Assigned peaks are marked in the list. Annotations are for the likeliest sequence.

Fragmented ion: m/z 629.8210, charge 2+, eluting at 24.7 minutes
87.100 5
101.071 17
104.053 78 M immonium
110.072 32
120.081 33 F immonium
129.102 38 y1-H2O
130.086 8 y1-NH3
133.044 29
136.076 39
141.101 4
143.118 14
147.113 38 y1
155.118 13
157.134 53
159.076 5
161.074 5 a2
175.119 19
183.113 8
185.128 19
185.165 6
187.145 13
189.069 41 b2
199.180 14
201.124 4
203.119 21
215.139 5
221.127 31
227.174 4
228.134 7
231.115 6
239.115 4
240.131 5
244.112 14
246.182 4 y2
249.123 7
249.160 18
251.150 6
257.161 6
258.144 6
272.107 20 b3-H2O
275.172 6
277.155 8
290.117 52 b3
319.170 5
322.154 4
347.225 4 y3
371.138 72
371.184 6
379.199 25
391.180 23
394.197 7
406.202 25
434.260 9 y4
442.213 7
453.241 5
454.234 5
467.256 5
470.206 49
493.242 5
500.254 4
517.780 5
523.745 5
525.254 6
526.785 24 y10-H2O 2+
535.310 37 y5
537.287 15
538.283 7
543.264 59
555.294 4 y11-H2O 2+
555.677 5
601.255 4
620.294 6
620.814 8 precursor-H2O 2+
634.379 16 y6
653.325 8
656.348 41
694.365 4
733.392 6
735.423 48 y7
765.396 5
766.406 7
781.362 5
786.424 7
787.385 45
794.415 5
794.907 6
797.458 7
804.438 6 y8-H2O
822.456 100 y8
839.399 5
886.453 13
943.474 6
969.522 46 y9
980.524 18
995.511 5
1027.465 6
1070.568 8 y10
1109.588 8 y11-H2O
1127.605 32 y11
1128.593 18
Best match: MGTFSTVTSTVK - 0.99
Modified residues: none | Calculated mass: 1257.6275 Da | Precursor mass error: -0.0 ppm | Intensity explained: 39% | Bond coverage: 11 of 11 | Protein's organism: Homo sapiens | Neutral mass: 1257.627 Da | Residues whose order the peaks leave open: none

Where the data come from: The origin of the sample is Homo sapiens. The sample: run type: fraction series; strain: Hep3B; material: cells; health: hepatocellular carcinoma; method: Q Exactive, data-dependent LC-MS/MS; fraction: fraction 8. Note that fragmentation was by HCD.